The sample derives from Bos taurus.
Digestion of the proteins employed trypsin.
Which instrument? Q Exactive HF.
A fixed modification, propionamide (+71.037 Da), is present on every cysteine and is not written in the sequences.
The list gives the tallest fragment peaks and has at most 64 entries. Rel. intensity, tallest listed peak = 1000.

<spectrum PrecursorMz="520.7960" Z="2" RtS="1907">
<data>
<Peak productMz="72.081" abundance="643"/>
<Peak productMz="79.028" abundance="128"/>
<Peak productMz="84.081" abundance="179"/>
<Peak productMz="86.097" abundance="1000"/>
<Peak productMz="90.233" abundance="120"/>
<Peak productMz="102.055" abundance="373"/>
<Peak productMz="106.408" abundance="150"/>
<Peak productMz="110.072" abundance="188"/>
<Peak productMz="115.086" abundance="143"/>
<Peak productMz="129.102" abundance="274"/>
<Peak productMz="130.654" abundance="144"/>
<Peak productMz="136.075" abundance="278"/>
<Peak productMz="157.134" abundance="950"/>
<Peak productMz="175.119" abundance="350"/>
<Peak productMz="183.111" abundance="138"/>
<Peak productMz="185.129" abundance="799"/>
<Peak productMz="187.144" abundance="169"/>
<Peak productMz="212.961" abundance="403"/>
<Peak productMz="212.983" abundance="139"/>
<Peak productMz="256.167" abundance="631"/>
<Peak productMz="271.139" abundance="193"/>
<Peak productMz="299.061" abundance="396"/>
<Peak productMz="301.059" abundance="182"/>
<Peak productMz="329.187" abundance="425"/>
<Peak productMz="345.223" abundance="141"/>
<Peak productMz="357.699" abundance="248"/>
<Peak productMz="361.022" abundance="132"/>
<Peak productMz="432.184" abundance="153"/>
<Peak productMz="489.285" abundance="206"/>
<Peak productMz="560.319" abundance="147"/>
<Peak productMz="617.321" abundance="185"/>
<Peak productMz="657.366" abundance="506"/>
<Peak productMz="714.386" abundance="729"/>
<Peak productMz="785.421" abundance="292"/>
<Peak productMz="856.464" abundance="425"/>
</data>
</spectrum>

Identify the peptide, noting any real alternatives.
AIAAGPAGSLGR
Certainty: very high, 99%
Lower-ranked matches: -

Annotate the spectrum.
{"86.097": "imm(L/I)", "157.134": "a2+", "185.129": "b2+", "714.386": "y8+", "256.167": "b3+", "657.366": "y7+", "856.464": "y10+", "329.187": "y7++", "175.119": "y1+", "785.421": "y9+", "357.699": "y8++", "489.285": "y5+", "560.319": "y6+", "345.223": "y3+"}

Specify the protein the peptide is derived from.
NCBP2 antisense 2 (head to head) (NCBP2AS2, A0ABI0NZ07), residues 53 to 64.

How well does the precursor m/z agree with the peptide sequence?
The deviation from the calculated m/z of 520.7960 is 0.0 ppm.

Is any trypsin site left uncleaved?
None.